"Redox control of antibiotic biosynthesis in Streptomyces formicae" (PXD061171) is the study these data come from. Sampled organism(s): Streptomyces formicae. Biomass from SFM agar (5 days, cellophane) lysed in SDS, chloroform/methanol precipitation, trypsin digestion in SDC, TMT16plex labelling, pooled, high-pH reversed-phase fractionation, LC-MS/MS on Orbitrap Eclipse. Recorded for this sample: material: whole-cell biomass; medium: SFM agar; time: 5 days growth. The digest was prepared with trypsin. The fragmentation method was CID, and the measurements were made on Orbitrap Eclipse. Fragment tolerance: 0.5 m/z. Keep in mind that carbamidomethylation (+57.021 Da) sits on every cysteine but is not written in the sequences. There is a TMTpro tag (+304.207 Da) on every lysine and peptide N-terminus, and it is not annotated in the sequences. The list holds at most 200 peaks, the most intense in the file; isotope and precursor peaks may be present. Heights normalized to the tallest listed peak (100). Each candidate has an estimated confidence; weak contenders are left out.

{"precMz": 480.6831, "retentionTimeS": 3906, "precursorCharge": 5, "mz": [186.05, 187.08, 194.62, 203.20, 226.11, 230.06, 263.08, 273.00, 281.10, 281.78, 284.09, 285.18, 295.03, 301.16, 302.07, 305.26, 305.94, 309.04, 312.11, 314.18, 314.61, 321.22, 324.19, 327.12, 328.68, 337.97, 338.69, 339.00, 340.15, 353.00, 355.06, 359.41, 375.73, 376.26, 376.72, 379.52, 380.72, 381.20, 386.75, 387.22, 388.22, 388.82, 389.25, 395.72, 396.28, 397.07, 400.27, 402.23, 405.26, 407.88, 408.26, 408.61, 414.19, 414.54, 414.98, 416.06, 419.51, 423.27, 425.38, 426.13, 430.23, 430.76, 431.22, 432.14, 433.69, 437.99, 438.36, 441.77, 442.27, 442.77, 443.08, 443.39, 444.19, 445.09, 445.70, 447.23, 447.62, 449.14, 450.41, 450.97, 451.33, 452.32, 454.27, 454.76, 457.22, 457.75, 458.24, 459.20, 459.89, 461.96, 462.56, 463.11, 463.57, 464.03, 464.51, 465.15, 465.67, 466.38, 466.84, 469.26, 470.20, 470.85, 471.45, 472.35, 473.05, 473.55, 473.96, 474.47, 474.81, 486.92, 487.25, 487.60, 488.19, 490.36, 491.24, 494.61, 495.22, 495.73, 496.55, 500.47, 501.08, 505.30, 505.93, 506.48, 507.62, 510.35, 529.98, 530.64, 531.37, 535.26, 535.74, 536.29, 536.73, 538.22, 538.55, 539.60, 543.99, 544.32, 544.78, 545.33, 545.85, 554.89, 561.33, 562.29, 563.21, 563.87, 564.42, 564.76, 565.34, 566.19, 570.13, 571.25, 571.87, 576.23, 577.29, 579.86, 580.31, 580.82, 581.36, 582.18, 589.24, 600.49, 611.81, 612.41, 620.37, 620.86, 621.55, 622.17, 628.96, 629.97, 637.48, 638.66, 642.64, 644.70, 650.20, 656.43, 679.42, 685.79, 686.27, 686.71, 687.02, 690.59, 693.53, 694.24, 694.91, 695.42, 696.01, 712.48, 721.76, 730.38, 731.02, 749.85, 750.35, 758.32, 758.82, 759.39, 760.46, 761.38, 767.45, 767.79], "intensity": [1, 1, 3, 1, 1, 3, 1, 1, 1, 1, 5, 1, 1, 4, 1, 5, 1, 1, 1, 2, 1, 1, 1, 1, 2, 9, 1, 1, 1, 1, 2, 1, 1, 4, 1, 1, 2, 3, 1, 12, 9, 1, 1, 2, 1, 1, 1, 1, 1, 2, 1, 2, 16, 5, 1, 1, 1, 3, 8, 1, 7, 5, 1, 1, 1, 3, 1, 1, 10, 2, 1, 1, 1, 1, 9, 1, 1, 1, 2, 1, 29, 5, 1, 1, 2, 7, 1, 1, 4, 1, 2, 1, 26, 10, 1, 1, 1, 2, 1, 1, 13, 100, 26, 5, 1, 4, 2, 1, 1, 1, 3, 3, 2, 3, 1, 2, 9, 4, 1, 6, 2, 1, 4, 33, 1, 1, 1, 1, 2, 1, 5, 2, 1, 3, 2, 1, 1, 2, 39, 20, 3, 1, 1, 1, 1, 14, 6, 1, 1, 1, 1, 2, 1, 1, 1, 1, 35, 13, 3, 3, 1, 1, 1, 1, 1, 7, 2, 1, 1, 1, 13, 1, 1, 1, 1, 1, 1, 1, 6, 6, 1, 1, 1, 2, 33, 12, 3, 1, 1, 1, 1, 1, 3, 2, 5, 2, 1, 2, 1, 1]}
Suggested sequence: HTIFGEVANDAGKK (secure)
Precursor error: +0.0 ppm
Explained intensity: 42%
Protein's organism: Streptomyces formicae
Neutral mass: 2398.379 Da
Assignments: y3 2+ at 470.85; b7 2+ at 544.78; b8 2+ at 580.31; y4 2+ at 506.48; b10 2+ at 694.91; y1 at 451.33; a1 at 414.19; y5 2+ at 563.87; b9 2+ at 637.48; b1 at 442.27; b6 2+ at 495.22; y1 13C at 452.32